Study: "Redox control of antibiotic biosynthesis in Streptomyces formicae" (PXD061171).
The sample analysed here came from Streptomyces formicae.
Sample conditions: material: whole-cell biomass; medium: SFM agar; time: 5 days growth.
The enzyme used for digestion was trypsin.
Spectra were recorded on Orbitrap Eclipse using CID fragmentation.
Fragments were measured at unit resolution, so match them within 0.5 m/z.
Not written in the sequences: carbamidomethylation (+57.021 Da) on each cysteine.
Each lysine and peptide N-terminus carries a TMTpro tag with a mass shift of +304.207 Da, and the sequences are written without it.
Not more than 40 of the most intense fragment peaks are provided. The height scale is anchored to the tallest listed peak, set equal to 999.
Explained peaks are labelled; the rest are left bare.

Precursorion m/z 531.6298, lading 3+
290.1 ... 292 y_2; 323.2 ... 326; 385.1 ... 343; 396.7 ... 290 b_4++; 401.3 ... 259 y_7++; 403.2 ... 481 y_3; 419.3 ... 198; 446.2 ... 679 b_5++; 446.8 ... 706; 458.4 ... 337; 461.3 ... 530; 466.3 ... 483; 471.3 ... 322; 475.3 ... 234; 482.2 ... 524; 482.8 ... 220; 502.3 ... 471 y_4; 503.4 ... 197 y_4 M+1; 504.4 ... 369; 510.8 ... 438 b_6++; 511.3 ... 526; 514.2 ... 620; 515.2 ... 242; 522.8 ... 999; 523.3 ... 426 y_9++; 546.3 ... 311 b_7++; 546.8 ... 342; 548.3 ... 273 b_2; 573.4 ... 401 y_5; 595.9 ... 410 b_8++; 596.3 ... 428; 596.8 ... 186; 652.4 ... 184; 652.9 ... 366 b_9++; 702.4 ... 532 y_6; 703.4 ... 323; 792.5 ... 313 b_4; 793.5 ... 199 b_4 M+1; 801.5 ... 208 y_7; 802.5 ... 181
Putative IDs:
- GWPFVEAVLDR [very high]
Calculated monoisotopic mass: 1591.8683 Da; Precursor mass error: -0.5 ppm; Intensity explained: 43%; Order not fixed by the main ion series: G1-W2, P3-F4, D10-R11